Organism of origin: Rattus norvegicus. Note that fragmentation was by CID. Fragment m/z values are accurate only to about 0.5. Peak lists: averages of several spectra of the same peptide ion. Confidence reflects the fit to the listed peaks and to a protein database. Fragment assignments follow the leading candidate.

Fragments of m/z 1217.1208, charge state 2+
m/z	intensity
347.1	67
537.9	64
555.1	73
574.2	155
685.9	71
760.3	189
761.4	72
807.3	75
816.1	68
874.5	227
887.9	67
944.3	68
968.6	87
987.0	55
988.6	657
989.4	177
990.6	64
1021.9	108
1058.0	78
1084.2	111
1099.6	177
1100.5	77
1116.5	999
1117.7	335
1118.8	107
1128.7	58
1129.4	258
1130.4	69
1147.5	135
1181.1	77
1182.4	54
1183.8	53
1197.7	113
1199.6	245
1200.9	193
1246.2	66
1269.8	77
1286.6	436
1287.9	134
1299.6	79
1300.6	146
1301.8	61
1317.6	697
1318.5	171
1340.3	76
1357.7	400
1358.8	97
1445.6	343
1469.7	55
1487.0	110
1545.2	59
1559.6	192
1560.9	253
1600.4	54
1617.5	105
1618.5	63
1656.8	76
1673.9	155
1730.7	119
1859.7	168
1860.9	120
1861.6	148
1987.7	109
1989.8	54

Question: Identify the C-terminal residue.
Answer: Arginine, written R.

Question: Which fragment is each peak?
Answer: 347.1 (y3); 574.2 (y5); 760.3 (y6); 874.5 (y7); 988.6 (y8); 1116.5 (y9); 1286.6 (y11); 1357.7 (y12); 1617.5 (y14); 1730.7 (y15); 1021.9 (y18²⁺); 1147.5 (b11); 1317.6 (b13); 1445.6 (b14); 1559.6 (b15); 1673.9 (b16); 1859.7 (b17); 1987.7 (b18); 1099.6 (y9-NH3); 1469.7 (y13-NH3); 1129.4 (b11-H2O); 1299.6 (b13-H2O); 1300.6 (b13-NH3); 1656.8 (b16-NH3); 761.4 (y6 isotope); 989.4 (y8 isotope); 1100.5 (y9-NH3 isotope); 1117.7 (y9 isotope); 1318.5 (b13 isotope); 1358.8 (y12 isotope); 1618.5 (y14 isotope)

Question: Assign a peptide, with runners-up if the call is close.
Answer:
1. GFSVLQAIMEAAVQNNWQVTAR, 0.99

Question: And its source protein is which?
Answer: Glutamate receptor 3 (Gria3, P19492), residues 164 to 185.

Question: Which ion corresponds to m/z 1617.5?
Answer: m/z 1617.5, ion y14, the last 14 residues (MEAAVQNNWQVTAR), charge 1+.

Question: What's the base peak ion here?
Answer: Ion: y9. m/z: 1116.5. Corresponds to the last 9 residues (QNNWQVTAR), charge 1+.